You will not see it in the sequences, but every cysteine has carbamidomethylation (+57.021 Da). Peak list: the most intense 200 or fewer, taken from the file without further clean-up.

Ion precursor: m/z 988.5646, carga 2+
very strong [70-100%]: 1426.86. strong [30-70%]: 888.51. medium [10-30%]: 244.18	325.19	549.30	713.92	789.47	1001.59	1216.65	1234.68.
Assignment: VLSSYPINTLVGAPIIYR
Chance of being right: 60%
Peak annotations:
789.47	y7
888.51	y8
1426.86	y13
713.92	y13^2

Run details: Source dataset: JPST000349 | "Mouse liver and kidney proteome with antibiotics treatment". The analysed material came from Mus musculus. The sample was digested using trypsin. Analysis was carried out on TripleTOF 5600.